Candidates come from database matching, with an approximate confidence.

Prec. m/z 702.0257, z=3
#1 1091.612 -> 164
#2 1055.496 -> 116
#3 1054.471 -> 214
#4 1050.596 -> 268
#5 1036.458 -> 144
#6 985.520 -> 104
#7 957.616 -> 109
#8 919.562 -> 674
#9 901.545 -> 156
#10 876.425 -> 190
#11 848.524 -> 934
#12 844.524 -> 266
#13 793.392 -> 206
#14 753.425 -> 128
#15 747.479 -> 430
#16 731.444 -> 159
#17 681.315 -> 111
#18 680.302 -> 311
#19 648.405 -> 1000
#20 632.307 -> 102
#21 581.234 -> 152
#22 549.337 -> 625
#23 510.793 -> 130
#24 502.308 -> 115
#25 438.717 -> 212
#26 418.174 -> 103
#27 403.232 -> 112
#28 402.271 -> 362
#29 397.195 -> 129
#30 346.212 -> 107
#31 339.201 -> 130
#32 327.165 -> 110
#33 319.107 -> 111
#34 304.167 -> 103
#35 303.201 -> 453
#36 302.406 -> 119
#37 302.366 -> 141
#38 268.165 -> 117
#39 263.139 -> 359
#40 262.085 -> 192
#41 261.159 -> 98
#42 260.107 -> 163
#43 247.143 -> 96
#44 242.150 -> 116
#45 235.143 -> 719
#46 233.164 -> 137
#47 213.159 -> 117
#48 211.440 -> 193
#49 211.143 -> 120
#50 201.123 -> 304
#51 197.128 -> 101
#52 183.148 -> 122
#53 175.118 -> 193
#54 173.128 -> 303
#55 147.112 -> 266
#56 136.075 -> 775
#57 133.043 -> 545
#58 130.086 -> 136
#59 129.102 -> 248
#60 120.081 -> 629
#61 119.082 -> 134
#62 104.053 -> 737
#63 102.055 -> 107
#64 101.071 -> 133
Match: VYGTC(cam)VLTC(cam)MATVVFVGVK
P(correct): 0.99
Other possibilities: n/a
Modified residues: carbamidomethylation on C5 and carbamidomethylation on C9 | Formula: C94H154N22O26S3 | Monoisotopic mass: 2103.0567 Da | Precursor error: -0.7 ppm | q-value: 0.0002 | Observed mass: 2103.055 Da | Order taken from the database: V1-Y2, G3-C5, T8-C9, G17-V18
What each peak is:
m/z 147.112: y1
m/z 303.201: y3
m/z 402.271: y4
m/z 549.337: y5
m/z 648.405: y6
m/z 747.479: y7
m/z 848.524: y8
m/z 919.562: y9
m/z 1050.596: y10
m/z 263.139: b2
m/z 581.234: b5
m/z 680.302: b6
m/z 793.392: b7
m/z 1054.471: b9
m/z 129.102: y1-H2O
m/z 130.086: y1-NH3
m/z 901.545: y9-H2O
m/z 753.425: y14-H2O^2
m/z 876.425: b8-H2O
m/z 1036.458: b9-H2O
m/z 235.143: a2
m/z 173.128: TV-CO internal
m/z 201.123: TV internal
m/z 213.159: VL internal
m/z 247.143: VF internal
m/z 260.107: C(cam)V internal
m/z 262.085: TC(cam) internal
m/z 304.167: FVG internal
m/z 319.107: GTC(cam) internal
m/z 346.212: VVF internal
m/z 403.232: VFVG internal
m/z 418.174: GTC(cam)V internal
m/z 104.053: immonium M
m/z 120.081: immonium F
m/z 133.043: immonium C(cam)
m/z 136.075: immonium Y
m/z 681.315: b6 13C

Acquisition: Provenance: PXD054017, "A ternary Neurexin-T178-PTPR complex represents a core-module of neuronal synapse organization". Organisms in this study: Mus musculus and Rattus norvegicus. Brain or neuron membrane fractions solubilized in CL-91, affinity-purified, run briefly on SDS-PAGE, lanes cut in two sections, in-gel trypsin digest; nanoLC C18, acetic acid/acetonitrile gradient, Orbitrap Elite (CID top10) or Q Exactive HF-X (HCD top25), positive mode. Experimental condition: material: brain membrane fraction; treatment: none (input membranes); method: Q Exactive HF-X, HCD top25. Protease for the digest: trypsin. These are HCD spectra.